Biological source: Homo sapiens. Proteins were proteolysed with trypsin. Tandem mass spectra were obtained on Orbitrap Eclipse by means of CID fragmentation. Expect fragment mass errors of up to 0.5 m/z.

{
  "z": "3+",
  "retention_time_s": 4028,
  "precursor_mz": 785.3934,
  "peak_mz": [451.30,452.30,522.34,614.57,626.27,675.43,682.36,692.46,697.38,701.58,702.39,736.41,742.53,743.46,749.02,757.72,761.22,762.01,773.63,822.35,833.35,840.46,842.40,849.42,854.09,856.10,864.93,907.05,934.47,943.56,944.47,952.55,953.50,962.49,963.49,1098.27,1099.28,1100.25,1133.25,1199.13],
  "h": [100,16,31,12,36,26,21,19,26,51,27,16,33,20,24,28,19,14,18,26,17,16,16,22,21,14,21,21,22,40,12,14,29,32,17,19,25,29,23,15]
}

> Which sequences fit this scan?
{"[TMTpro]-GC[Carbamidomethyl]ITIIGGGDTATC[Trioxidation]C[Carbamidomethyl]AK[TMTpro]": "90%"}

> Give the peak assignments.
451.30: y1, 452.30: y1 M+1, 522.34: y2, 675.43: b11^2+, 682.36: y3, 736.41: b4, 833.35: y4, 849.42: b5, 934.47: y5, 943.56: b16-18^2+, 952.55: b16^2+, 962.49: b6, 963.49: b6 M+1